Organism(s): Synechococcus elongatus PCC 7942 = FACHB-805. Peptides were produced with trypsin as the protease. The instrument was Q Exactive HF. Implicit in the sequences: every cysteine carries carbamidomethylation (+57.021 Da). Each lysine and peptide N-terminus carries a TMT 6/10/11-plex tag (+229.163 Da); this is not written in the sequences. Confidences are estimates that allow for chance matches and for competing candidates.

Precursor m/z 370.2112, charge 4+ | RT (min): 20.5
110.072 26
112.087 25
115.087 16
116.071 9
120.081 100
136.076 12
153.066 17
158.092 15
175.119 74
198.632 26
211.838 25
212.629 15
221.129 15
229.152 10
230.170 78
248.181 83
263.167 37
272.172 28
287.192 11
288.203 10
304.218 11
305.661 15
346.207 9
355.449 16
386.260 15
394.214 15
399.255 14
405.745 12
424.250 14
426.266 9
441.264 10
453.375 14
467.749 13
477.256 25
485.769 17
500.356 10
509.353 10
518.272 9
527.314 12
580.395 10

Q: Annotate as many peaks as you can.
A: y1 (175.119); y2 (272.172); y4++ (263.167); y6++ (394.214); y7++ (467.749); y8++ (518.272); b1 (287.192); b4++ (346.207); b6++ (477.256); y1-NH3 (158.092); b2-NH3 (426.266); b3-NH3 (527.314); immonium R-NH3 (112.087); immonium F (120.081); intact tag (230.170)

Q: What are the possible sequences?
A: GRTFFDRPPR
Probability: 99%

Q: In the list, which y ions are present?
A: y1, y2, y4, y6, y7 and y8.